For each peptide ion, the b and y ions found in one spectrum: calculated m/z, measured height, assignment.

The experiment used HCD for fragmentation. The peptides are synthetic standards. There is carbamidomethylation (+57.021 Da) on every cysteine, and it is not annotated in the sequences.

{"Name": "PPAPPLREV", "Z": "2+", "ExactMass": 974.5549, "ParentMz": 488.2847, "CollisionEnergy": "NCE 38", "mz_array": [195.113,266.150,307.187,355.713,363.203,403.230,439.758,516.314,613.367,710.420,781.457,878.509], "intensity_array": [180,130,160,1000,40,30,30,50,730,940,370,630], "label": ["b2","b3","y5²⁺","y6²⁺","b4","y3","y8²⁺","y4","y5","y6","y7","y8"]}

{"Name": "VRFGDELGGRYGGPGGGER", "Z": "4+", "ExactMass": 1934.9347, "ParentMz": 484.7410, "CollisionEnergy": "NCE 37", "mz_array": [175.119,256.177,286.643,361.183,418.204,460.267,475.226,531.757,544.286,560.268,572.279,575.294,616.810,629.300,654.328,682.839,686.322,704.336,849.385], "intensity_array": [100,40,50,20,70,20,200,80,20,1000,50,400,110,40,20,120,110,340,70], "label": ["y1","b2","y6²⁺","y3","y4","b4","y5","y11²⁺","b10²⁺","y12²⁺","y6","b5","y13²⁺","y7","b12²⁺","b13²⁺","y8","b6","y9"]}

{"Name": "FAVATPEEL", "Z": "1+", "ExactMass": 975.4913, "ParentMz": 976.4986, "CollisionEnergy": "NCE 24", "mz_array": [261.145,318.181,389.218,487.240,490.266,588.288,659.325,716.361,758.393,845.404], "intensity_array": [10,20,30,1000,190,160,60,30,30,80], "label": ["y2","b3","b4","y4","b5","y5","y6","b7","y7","b8"]}

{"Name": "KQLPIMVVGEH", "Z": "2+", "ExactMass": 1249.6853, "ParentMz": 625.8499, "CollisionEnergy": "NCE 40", "mz_array": [156.077,257.161,285.119,342.141,370.245,441.209,540.278,671.318,711.422,784.402,881.455,994.539], "intensity_array": [1000,100,50,310,120,150,60,90,20,30,100,30], "label": ["y1","b2","y2","y3","b3","y4","y5","y6","b6","y7","y8","y9"]}

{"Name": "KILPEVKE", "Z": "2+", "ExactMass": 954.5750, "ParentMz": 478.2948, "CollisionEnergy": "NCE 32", "mz_array": [148.060,242.186,276.155,355.270,375.224,504.266,581.366,601.319,680.434,714.403,808.529,827.487], "intensity_array": [158,395,526,237,342,26,132,1000,263,632,53,184], "label": ["y1","b2","y2","b3","y3","y4","b5","y5","b6","y6","b7","y7"]}

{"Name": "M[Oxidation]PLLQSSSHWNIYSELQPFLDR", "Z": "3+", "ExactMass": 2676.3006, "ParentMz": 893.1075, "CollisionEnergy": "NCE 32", "mz_array": [175.119,245.095,358.180,471.264,499.242,647.351,649.303,705.845,775.410,888.494,895.414,997.477,1017.536,1040.000,1104.568,1160.572,1267.632,1380.716,1494.759], "intensity_array": [500,382,447,171,118,1000,303,92,197,263,92,92,211,79,684,132,750,237,342], "label": ["y1","b2","b3","b4","b9²⁺","y5","b11²⁺","b12²⁺","y6","y7","b15²⁺","b9","y8","y17²⁺","y9","y19²⁺","y10","y11","y12"]}

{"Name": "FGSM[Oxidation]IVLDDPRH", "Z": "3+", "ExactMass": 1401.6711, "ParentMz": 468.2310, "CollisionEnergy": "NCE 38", "mz_array": [156.077,205.097,205.119,262.632,292.129,312.178,409.231,439.165,524.258,552.249,639.284,752.369,851.437], "intensity_array": [100,50,180,40,50,30,1000,100,80,40,30,60,30], "label": ["y1","b2","y3²⁺","y4²⁺","b3","y2","y3","b4","y4","b5","y5","y6","y7"]}

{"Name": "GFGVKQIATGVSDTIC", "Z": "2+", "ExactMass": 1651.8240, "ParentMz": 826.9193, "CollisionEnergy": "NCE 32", "mz_array": [179.048,205.097,262.119,292.133,361.187,393.180,401.235,451.758,480.269,489.282,508.207,529.803,573.319,595.239,617.341,630.833,681.357,730.425,751.329,801.462,852.377,902.509,923.414,959.531,1058.599,1145.631,1260.658,1292.651,1361.706,1474.790], "intensity_array": [1000,60,130,520,120,60,20,20,100,40,20,90,100,40,190,30,180,280,20,290,30,200,10,300,390,80,70,20,110,40], "label": ["y1","b2","b3","y2","b4","y3","b8²⁺","b9²⁺","b10²⁺","b5","y4","b11²⁺","b12²⁺","y5","b6","b13²⁺","b14²⁺","b7","y7","b8","y8","b9","y9","b10","b11","b12","b13","y12","b14","b15"]}

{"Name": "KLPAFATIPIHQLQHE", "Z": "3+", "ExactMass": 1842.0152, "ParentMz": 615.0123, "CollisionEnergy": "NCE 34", "mz_array": [148.060,242.186,285.119,365.218,396.193,413.178,452.735,501.262,526.262,557.804,608.328,643.846,654.321,659.388,717.380,752.899,791.379,801.425,842.513,904.464,1001.516,1114.600,1215.648,1286.685], "intensity_array": [677,322,581,32,322,65,32,645,161,97,97,161,161,65,452,129,322,322,65,65,1000,97,97,65], "label": ["y1","b2","y2","b7²⁺","y6²⁺","y3","y7²⁺","y8²⁺","y4","y9²⁺","y10²⁺","y11²⁺","y5","b12²⁺","y12²⁺","y13²⁺","y6","y14²⁺","b8","y7","y8","y9","y10","y11"]}